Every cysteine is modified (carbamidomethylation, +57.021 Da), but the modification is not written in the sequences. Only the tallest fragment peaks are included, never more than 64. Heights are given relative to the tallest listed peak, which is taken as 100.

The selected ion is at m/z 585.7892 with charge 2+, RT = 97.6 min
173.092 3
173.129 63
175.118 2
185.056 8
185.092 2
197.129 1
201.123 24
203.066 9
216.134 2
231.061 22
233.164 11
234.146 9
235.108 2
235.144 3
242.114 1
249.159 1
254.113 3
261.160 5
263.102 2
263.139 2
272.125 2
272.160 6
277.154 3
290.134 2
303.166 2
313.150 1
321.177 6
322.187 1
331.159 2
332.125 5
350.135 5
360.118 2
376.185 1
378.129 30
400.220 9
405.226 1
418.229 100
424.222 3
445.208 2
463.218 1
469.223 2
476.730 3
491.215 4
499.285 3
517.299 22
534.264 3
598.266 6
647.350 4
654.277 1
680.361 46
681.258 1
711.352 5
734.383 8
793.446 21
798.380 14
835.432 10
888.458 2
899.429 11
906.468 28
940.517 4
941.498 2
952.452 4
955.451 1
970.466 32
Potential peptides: {"DDFLYVPSSK": "99%"}
Chemical formula: C54H79N11O18
Theoretical neutral mass: 1169.5605 Da
Matched intensity: 57%
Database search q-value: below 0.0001
Organism: Aquifex aeolicus
Matched peaks:
- 234.146: y2
- 321.177: y3
- 418.229: y4
- 517.299: y5
- 680.361: y6
- 793.446: y7
- 940.517: y8
- 231.061: b2
- 378.129: b3
- 491.215: b4
- 654.277: b5
- 216.134: y2-H2O
- 303.166: y3-H2O
- 400.220: y4-H2O
- 499.285: y5-H2O
- 360.118: b3-H2O
- 203.066: a2
- 350.135: a3
- 463.218: a4
- 185.092: internal PS
- 197.129: internal VP
- 233.164: internal FL-CO
- 235.108: internal DF-CO
- 235.144: internal YV-CO
- 249.159: internal LY-CO
- 254.113: internal PSS-H2O
- 261.160: internal FL
- 263.102: internal DF
- 263.139: internal YV
- 272.125: internal PSS
- 277.154: internal LY
- 376.185: internal DFL
- 424.222: internal FLY
Likely co-fragmented peptide: TVATSIEM[Oxidation]FR (2+), giving y1 175.118, b2 201.123, b3 272.160, y2 322.187, y3 469.223, y4 598.266, y5 711.352, y6 798.380, y7 899.429, y8 970.466

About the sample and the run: The material is from Aquifex aeolicus. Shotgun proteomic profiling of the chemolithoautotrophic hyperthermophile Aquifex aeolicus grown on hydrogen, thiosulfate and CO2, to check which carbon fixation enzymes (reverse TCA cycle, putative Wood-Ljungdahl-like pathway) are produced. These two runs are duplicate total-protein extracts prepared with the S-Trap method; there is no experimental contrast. Sample conditions: strain: VF5; material: cells; medium: SME mineral medium with thiosulfate under H2/CO2; time: late exponential phase; extract: total protein extract (5% SDS), S-Trap digestion. Digestion of the proteins employed trypsin. Spectra were recorded on Q Exactive using HCD fragmentation.